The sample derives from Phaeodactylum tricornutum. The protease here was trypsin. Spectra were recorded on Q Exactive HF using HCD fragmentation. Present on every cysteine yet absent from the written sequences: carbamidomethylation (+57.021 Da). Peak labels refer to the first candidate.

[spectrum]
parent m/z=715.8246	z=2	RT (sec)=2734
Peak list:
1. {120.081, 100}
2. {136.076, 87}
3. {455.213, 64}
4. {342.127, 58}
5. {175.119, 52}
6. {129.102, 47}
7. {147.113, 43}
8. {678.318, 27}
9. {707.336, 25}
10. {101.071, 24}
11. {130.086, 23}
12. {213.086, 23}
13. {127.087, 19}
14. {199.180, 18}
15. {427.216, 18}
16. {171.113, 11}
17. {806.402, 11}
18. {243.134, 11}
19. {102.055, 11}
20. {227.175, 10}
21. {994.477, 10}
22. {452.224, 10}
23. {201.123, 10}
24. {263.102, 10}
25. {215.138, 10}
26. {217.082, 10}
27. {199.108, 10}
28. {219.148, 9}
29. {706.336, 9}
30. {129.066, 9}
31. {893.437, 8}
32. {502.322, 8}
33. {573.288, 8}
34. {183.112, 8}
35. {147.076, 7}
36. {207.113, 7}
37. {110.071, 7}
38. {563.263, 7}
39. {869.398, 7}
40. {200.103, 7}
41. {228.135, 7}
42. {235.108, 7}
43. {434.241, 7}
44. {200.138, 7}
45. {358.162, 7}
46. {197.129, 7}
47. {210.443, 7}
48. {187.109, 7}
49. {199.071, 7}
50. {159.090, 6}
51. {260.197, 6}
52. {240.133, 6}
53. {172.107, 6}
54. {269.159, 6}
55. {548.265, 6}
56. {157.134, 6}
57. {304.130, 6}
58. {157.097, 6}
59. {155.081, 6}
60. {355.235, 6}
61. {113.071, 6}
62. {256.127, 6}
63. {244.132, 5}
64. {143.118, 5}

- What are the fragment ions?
  m/z 147.113: y1
m/z 434.241: y3
m/z 707.336: y6
m/z 806.402: y7
m/z 893.437: y8
m/z 994.477: y9
m/z 129.102: y1-H2O
m/z 130.086: y1-NH3
m/z 304.130: b3-H2O
m/z 147.076: a2
m/z 120.081: immonium F
m/z 159.090: immonium W

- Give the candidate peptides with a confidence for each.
  1. SSFDTSVGTDTWK | 99%

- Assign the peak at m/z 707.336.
  The ion y6 accounts for m/z 707.336: the last 6 residues (GTDTWK), charge 1+.

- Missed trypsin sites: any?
  None were missed.

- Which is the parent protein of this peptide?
  Phosphoribosylformylglycinamidine synthase N-terminal domain-containing protein (PTTT1_LOCUS4252, A0A8J9WZV9), residues 80 to 92.